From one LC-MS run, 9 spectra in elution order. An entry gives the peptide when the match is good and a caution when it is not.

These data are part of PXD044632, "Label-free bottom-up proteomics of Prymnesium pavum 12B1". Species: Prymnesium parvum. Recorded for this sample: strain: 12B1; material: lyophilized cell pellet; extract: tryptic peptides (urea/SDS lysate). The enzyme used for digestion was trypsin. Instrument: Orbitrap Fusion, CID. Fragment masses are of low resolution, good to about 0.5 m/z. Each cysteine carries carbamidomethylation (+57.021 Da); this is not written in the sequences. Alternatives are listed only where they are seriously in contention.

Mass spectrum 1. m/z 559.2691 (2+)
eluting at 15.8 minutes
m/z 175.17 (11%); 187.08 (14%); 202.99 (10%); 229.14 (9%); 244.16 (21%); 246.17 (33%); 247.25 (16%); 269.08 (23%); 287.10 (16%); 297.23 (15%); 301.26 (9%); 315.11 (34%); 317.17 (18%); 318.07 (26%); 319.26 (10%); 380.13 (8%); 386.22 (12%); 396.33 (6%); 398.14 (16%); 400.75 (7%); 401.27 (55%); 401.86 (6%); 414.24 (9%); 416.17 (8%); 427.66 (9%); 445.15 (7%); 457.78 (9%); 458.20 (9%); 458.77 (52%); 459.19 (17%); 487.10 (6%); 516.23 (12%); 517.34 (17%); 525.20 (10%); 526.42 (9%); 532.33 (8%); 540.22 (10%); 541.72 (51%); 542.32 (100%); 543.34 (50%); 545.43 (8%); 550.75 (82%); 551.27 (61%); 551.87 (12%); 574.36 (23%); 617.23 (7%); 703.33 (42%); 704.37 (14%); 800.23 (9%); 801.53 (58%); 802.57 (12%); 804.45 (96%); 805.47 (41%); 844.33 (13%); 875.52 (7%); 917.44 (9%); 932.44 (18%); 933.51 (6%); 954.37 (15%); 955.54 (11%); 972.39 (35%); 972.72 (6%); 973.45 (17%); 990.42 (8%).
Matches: unassigned

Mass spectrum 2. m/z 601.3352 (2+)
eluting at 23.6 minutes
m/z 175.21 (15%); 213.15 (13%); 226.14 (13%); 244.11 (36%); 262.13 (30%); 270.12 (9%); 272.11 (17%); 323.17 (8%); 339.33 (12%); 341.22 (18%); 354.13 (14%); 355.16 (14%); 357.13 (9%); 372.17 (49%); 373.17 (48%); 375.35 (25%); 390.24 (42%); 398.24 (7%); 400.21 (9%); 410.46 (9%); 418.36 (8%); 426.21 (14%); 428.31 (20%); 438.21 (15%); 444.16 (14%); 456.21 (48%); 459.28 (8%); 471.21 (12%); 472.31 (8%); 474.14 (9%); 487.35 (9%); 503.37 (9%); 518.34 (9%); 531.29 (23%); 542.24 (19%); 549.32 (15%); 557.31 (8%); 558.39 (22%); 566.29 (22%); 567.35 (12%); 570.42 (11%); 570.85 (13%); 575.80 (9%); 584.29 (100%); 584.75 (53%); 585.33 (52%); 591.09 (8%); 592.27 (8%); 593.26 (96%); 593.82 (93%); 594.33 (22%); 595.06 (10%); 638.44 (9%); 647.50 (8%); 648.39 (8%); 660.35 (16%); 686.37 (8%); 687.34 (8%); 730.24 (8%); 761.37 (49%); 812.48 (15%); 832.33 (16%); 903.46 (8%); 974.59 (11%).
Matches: unknown

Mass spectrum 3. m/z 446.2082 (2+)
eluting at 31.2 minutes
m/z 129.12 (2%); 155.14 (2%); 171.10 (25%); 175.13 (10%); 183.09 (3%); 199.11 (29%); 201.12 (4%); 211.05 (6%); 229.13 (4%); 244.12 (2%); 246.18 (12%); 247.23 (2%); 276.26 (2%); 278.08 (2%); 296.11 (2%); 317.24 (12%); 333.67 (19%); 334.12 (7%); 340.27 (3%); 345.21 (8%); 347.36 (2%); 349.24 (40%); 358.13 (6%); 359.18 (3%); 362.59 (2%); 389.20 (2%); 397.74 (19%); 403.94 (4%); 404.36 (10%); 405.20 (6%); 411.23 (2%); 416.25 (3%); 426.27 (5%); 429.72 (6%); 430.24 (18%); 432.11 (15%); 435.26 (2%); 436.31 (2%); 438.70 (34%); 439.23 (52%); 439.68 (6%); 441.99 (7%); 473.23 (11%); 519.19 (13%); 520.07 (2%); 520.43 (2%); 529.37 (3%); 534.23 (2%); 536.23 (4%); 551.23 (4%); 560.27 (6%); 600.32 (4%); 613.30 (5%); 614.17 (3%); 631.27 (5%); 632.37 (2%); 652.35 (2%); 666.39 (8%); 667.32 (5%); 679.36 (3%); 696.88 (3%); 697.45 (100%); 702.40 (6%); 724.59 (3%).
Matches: unidentified

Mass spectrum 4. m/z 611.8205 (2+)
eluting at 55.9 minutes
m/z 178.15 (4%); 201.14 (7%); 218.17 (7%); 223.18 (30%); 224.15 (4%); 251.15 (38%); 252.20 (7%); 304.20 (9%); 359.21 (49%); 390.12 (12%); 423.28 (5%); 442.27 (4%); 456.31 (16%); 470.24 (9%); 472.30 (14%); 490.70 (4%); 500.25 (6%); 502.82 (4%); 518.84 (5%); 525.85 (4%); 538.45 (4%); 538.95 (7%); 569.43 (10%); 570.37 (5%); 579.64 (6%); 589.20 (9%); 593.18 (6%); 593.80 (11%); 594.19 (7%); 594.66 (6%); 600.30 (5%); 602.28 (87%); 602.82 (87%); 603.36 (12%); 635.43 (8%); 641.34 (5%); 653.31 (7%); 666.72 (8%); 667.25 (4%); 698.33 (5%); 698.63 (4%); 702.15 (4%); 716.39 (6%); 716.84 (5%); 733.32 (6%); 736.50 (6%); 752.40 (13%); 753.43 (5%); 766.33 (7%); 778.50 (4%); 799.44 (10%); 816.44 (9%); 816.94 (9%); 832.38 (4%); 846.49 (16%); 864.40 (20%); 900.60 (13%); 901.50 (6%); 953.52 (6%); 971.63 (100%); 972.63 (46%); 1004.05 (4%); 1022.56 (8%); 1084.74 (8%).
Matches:
- SLGTQTYIPSR, 80%
Ions assigned: 472.30 y4+; 635.43 y5+; 736.50 y6+; 1022.56 y9+; 201.14 b2+; 470.24 b5-NH3+; 733.32 b7-H2O+; 359.21 y3+ or b4+; 846.49 b8-H2O+ or y7-H2O+; 864.40 y7+ or b8+; 602.82 precursor-H2O++

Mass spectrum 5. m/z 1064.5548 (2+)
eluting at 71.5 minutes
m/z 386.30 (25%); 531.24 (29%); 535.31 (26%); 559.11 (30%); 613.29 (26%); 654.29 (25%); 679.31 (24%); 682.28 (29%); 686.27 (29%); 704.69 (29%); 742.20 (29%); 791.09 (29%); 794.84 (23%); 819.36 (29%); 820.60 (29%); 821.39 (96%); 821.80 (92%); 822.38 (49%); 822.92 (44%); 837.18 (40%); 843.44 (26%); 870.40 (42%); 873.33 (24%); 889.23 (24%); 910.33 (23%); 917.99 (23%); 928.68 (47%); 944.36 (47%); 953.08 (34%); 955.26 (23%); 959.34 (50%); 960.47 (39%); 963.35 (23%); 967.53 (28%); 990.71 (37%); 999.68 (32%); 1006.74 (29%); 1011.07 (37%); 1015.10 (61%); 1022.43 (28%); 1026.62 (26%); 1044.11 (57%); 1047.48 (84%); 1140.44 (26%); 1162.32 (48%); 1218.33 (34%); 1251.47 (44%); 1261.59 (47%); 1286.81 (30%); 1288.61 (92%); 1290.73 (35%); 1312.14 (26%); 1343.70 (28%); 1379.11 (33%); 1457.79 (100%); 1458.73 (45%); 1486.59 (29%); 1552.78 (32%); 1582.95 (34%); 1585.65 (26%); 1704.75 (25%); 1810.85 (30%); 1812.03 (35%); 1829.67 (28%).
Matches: no confident match

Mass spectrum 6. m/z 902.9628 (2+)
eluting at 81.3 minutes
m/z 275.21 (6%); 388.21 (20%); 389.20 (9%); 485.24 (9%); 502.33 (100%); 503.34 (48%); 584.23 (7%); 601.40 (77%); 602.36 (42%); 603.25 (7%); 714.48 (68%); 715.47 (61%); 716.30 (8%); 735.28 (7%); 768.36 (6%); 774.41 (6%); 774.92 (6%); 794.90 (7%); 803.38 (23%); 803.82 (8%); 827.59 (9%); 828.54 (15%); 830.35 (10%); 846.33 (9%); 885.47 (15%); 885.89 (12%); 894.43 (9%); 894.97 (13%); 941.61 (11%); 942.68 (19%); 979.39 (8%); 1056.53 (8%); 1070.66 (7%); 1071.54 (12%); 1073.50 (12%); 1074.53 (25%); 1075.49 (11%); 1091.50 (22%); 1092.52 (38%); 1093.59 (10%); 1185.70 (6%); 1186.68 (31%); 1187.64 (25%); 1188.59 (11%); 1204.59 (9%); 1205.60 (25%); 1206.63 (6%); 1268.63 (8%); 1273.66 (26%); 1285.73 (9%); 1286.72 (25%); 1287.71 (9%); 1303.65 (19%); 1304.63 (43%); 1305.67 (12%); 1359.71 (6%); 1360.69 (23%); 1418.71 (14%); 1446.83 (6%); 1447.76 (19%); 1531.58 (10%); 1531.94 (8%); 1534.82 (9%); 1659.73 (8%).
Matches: none found

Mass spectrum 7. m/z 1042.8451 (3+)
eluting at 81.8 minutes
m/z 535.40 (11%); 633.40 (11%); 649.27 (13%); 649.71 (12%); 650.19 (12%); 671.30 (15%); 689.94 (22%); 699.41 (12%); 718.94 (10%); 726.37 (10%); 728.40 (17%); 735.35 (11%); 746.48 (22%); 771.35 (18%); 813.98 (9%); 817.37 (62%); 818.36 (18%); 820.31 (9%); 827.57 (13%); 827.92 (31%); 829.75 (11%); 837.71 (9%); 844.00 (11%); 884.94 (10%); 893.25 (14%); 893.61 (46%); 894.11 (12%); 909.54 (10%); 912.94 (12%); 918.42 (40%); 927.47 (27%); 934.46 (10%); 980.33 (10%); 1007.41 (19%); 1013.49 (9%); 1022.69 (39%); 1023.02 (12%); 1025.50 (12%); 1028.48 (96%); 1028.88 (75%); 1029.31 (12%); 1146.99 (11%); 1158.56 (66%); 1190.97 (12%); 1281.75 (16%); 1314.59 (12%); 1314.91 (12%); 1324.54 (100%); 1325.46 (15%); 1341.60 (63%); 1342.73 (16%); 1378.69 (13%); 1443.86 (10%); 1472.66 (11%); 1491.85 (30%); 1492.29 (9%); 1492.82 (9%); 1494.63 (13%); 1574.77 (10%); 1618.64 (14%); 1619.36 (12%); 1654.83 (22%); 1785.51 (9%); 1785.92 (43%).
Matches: unknown

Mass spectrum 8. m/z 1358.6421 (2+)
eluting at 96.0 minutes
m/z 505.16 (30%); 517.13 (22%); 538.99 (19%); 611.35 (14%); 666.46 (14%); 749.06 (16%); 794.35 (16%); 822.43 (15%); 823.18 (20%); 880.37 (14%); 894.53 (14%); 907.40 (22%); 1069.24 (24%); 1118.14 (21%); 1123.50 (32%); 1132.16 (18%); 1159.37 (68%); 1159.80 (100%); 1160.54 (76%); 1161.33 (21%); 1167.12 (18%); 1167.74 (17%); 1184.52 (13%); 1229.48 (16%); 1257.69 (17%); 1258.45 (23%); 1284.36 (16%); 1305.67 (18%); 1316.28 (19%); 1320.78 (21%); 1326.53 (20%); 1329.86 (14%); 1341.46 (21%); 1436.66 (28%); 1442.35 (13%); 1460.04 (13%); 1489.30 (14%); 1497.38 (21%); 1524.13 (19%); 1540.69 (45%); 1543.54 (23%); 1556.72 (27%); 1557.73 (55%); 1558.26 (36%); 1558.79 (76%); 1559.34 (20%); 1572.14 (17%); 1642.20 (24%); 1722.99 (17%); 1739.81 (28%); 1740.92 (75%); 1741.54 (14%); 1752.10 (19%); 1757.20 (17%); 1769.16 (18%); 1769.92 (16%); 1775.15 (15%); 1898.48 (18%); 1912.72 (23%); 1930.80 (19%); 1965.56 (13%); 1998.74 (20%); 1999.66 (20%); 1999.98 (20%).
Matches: no reliable match

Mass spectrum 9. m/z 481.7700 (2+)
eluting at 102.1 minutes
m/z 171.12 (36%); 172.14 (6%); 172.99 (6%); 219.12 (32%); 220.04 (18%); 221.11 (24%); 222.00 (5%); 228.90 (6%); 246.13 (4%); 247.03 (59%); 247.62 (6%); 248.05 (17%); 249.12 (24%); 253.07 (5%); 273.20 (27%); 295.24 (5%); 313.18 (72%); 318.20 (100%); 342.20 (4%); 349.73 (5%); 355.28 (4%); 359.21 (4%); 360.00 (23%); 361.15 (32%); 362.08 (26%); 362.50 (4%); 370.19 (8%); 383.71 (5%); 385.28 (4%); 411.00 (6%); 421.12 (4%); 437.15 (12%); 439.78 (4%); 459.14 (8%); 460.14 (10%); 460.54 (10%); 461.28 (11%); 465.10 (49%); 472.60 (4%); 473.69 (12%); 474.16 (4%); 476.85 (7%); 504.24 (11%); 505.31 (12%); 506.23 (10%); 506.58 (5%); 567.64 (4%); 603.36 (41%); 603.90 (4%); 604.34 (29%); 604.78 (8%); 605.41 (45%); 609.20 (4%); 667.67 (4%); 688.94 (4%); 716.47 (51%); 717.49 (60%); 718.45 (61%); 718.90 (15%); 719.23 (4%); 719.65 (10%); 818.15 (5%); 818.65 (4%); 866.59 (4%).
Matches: unknown